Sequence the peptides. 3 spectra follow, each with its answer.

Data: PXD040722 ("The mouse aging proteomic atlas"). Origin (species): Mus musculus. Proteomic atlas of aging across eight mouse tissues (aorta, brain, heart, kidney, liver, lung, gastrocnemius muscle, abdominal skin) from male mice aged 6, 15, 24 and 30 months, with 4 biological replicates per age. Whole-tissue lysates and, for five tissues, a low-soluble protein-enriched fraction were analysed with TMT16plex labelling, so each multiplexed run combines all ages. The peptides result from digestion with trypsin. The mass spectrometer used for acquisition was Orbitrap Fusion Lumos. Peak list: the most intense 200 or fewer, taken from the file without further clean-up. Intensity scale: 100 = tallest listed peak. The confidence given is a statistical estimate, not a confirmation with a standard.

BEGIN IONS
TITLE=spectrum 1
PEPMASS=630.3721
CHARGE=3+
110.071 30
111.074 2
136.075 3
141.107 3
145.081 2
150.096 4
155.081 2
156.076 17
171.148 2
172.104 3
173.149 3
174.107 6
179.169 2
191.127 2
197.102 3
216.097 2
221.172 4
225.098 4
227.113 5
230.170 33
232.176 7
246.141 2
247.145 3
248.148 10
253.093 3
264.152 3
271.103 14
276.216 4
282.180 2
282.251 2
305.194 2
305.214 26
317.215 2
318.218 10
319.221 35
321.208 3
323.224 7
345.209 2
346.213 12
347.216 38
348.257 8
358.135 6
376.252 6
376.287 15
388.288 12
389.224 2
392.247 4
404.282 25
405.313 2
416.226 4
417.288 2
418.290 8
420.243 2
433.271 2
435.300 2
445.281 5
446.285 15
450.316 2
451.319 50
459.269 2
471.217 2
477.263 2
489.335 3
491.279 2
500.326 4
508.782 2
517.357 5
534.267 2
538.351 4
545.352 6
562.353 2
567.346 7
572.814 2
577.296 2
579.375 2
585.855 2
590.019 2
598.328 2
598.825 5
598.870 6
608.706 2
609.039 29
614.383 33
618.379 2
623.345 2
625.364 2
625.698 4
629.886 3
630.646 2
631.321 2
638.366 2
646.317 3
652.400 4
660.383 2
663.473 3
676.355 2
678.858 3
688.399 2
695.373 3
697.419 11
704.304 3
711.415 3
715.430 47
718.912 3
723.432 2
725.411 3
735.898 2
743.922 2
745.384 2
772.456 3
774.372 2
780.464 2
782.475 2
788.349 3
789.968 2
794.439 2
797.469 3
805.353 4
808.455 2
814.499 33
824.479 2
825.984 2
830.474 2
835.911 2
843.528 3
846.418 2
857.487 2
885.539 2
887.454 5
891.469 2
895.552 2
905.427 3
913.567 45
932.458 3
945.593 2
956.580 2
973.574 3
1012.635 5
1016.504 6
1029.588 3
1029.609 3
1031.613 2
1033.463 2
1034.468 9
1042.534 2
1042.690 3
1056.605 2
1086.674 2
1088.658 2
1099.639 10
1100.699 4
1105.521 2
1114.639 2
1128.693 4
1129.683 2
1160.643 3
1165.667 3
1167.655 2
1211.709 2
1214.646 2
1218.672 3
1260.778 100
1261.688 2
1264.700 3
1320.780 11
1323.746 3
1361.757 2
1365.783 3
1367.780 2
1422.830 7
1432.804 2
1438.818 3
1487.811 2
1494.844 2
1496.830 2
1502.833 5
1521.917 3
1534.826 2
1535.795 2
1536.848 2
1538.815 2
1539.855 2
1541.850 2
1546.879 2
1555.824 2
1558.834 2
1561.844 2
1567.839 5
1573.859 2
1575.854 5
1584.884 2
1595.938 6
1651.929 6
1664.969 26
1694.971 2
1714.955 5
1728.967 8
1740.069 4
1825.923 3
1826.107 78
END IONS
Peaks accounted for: 451.319 = y1 +K(+304.21), 614.383 = y2 +Y, 404.282 = b1 +(+304.21)-V, 567.346 = b2 +Y, 500.326 = b3++ +K(+304.21), 1128.693 = b4 +E, 638.366 = b5++ +M(+15.99), 697.419 = y3-CH4SO, 376.287 = a1, 1100.699 = a4, 609.039 = parent-CH4SO+++, 136.075 = immonium Y, 305.214 = cleaved tag
Possible sequences:
- (+304.21)-VYK(+304.21)EM(+15.99)YK(+304.21), probable
Formula: C69[13C]21H144N12[15N]6O22S; Calculated monoisotopic mass: 1888.0950 Da; Intensity explained: 17%; Species: Mus musculus

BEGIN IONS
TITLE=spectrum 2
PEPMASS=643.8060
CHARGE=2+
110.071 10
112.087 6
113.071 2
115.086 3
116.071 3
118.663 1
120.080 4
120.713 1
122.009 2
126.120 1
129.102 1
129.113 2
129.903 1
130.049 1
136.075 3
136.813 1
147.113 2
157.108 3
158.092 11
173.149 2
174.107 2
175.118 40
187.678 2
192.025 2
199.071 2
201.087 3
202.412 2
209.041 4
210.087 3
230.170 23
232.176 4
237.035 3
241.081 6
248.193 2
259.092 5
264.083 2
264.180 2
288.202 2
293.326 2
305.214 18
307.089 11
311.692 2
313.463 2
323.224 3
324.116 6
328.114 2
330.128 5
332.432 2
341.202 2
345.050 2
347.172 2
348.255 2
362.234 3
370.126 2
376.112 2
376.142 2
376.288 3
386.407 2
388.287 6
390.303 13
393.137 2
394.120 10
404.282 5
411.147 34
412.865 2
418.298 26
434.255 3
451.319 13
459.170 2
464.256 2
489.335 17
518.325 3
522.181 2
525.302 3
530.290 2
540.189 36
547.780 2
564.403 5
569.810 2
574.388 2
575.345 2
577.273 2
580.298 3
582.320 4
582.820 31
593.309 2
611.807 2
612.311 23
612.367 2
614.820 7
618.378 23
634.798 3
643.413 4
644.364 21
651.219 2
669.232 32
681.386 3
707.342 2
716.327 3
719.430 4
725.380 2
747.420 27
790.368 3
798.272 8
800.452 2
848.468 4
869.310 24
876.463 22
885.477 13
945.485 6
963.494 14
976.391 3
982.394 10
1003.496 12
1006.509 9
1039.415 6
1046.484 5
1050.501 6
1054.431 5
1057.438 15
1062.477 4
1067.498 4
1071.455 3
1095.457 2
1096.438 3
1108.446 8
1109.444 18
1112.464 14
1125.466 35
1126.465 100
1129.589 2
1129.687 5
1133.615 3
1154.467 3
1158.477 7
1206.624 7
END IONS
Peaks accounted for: 175.118 = y1 +R, 324.116 = y2 +C[+45.9877], 411.147 = y3 +S, 540.189 = y4 +E, 669.232 = y5 +E, 798.272 = y6 +E, 869.310 = y7 +A, 418.298 = b1 +[+304.2071]-L, 489.335 = b2 +A, 618.378 = b3 +E, 747.420 = b4 +E, 876.463 = b5 +E, 963.494 = b6 +S, 157.108 = y1-H2O, 158.092 = y1-NH3, 307.089 = y2-NH3, 393.137 = y3-H2O, 394.120 = y3-NH3, 522.181 = y4-H2O, 651.219 = y5-H2O, 945.485 = b6-H2O, 390.303 = a1, 719.430 = a4, 848.468 = a5, 634.798 = parent-H2O++, 330.128 = internal AEE, 459.170 = internal AEEE, 112.087 = immonium R-NH3, 129.113 = immonium R, 305.214 = cleaved tag, 126.120 = tag reporter
Possible sequences:
- [+304.2071]-LAEEESC[+45.9877]R, probable
Species: Mus musculus

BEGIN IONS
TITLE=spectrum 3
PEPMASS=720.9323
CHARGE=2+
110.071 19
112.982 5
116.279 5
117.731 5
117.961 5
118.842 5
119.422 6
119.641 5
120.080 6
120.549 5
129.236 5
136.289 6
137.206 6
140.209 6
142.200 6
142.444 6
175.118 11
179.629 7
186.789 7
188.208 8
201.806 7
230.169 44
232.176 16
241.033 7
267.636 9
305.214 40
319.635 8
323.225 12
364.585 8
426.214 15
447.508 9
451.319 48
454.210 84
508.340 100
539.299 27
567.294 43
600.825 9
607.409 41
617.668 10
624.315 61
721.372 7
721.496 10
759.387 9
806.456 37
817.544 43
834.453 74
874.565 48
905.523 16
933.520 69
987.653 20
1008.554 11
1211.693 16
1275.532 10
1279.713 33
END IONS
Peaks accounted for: 451.319 = y1 +K[+304.2071], 508.340 = y2 +G, 607.409 = y3 +V, 817.544 = y5 +PL, 874.565 = y6 +G, 987.653 = y7 +L, 454.210 = b1 +[+304.2071]-C[+45.9877], 567.294 = b2 +L, 624.315 = b3 +G, 834.453 = b5 +PL, 933.520 = b6 +V, 426.214 = a1, 539.299 = a2, 806.456 = a5, 905.523 = a6, 305.214 = cleaved tag
Possible sequences:
- [+304.2071]-C[+45.9877]LGPLVGK[+304.2071], probable
Species: Mus musculus